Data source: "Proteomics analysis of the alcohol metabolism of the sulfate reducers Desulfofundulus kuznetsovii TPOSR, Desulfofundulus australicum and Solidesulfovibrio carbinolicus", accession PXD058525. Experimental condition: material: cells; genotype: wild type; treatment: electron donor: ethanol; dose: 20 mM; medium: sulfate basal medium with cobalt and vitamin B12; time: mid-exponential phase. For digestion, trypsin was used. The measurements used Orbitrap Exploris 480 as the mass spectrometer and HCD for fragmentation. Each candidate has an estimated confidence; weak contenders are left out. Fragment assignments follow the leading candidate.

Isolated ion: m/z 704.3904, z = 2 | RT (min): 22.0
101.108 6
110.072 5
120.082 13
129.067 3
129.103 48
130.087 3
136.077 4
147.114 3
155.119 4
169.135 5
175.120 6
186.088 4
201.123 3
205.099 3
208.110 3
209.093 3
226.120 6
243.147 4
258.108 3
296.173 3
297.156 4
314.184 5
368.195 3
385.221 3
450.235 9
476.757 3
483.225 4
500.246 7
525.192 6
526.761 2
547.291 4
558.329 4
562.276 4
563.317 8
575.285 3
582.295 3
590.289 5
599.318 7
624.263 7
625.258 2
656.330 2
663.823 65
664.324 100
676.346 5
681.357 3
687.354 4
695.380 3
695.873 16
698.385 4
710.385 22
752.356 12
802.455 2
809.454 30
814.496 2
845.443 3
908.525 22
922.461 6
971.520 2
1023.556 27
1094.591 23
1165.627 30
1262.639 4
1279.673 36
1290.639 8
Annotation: 1279.673 -> y12; 809.454 -> y7; 1165.627 -> y11; 1023.556 -> y9; 1094.591 -> y10; 908.525 -> y8; 710.385 -> y6; 695.873 -> precursor-NH3 2+; 120.082 -> Imm-F; 450.235 -> y4; 563.317 -> y5; 500.246 -> b5; 599.318 -> b6; 226.120 -> b2-NH3; 175.120 -> y1; 101.108 -> a1; 314.184 -> b3; 1262.639 -> y12-NH3; 698.385 -> b7; 243.147 -> b2; 483.225 -> b5-NH3; 297.156 -> b3-NH3; 186.088 -> internal NA; 296.173 -> b3-H2O; 695.380 -> precursor-H2O 2+; 582.295 -> b6-NH3; 385.221 -> b4; 258.108 -> internal AAD; 368.195 -> b4-NH3; 201.123 -> internal LS; 681.357 -> b7-NH3
Peptide call: KNAADVVFLSTSR (0.99)
PTMs: none
Calculated mass: 1406.7518 Da
Precursor mass error: +10.3 ppm
Cleavages seen: 10 of 12
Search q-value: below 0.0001
Measured neutral mass: 1406.766 Da
Residues the ladder does not order: S10-S12